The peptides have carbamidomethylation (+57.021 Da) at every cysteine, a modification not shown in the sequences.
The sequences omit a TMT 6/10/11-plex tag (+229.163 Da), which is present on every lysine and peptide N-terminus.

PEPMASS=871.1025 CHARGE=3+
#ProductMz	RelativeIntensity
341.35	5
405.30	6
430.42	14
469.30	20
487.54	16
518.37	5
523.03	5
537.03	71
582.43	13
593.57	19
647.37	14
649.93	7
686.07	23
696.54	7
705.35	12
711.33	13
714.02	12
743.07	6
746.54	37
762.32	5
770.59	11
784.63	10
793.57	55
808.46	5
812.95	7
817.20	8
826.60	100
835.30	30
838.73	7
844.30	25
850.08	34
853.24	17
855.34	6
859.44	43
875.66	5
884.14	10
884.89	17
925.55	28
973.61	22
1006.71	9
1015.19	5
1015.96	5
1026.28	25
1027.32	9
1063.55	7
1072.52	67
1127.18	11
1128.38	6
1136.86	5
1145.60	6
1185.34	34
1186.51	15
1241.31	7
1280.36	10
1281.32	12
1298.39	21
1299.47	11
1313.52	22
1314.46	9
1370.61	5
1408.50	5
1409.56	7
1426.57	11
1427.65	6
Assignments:
  469.30 y3 +M(+15.99)M(+15.99)R
  582.43 y4 +L
  711.33 y5 +E
  826.60 y6 +D
  925.55 y7 +V
  1026.28 y8 +T
  1298.39 y11 +GNT
  649.93 y11^2+
  1426.57 y12 +Q
  714.02 y12^2+
  770.59 y13^2+ +I
  518.37 b3 +SSN
  647.37 b4 +E
  746.54 b5 +V
  859.44 b6 +L
  430.42 b6^2+
  973.61 b7 +N
  537.03 b8^2+ +V
  593.57 b9^2+ +I
  1370.61 b11 +QG
  686.07 b11^2+
  743.07 b12^2+ +N
  793.57 b13^2+ +T
  844.30 b14^2+ +T
  1145.60 b19^2+
  808.46 y6-18
  1409.56 y12-17
  784.63 b13-18^2+
  1006.71 b17-18^2+
  1072.52 b8 or b18^2+
  1027.32 y8 isotope
  1299.47 y11 isotope
  1427.65 y12 isotope
Possible sequences:
1. SSNEVLNVIQGNTTVDELM(+15.99)M(+15.99)R (very high, 99%)
Modifications: oxidation on M19 and oxidation on M20 | Elemental formula: C104[13C]4H184N29[15N]O40S2 | Mass error: +0.9 ppm | Matched intensity: 68% | Bonds covered: 17 of 20 | Species: Homo sapiens | Precursor neutral mass: 2610.286 Da

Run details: The sample derives from Homo sapiens. Sample conditions: run type: fraction series; material: hiPSC-derived pancreatic endocrine cells and adult pancreatic islets (mixed in TMT pool); extract: basic pH reversed-phase peptide fraction. The protease here was trypsin. For these measurements the instrument was Orbitrap Fusion and fragmentation was done by CID. MS2 resolution: low (0.5 m/z tolerance).